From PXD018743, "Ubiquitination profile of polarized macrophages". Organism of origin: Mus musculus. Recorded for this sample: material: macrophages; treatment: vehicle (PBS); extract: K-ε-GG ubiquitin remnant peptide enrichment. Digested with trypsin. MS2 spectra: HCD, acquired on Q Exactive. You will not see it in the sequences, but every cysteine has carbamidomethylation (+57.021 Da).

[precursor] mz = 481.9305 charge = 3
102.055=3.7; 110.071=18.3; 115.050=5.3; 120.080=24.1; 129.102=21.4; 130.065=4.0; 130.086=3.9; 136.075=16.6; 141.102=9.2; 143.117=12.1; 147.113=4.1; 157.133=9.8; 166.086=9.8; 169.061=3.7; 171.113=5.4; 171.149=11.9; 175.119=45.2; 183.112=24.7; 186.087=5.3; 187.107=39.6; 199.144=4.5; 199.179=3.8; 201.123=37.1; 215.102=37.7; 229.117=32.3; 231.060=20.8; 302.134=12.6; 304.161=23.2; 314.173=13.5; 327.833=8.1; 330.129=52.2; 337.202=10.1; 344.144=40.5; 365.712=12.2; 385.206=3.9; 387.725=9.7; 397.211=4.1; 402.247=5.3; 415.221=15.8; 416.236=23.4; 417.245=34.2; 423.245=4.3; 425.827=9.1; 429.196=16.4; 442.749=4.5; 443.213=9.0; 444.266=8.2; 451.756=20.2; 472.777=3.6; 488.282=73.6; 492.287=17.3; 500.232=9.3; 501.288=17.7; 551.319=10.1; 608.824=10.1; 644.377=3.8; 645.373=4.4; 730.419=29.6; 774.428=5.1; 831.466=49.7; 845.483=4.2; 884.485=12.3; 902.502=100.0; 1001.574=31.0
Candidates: {"LDDVVATK[GG]ALER": "high, 99%"}
Mods: a diglycine remnant of ubiquitin on K8 | Formula: C61H106N18O22 | Calculated mass: 1442.7729 Da | Error: -2.2 ppm | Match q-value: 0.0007 | Taxon: Mus musculus | Measured neutral mass: 1442.770 Da
What each peak is: [(102.06, "E immonium"), (143.12, "int VA-CO"), (171.11, "int VA"), (171.15, "int VV-CO"), (175.12, "y1"), (187.11, "int DV-CO"), (199.14, "int VV"), (201.12, "a2"), (215.10, "int DV"), (229.12, "b2"), (231.06, "int DD"), (304.16, "y2"), (330.13, "int DDV"), (344.14, "b3"), (365.71, "y5++"), (385.21, "int DVVA"), (415.22, "a4"), (416.24, "y6++"), (417.25, "y3"), (429.20, "int DDVV"), (442.75, "y7-H2O++"), (443.21, "b4"), (451.76, "y7++"), (488.28, "y4"), (492.29, "y8-H2O++"), (501.29, "y8++"), (730.42, "y5"), (831.47, "y6"), (884.49, "y7-H2O"), (902.50, "y7"), (1001.57, "y8")]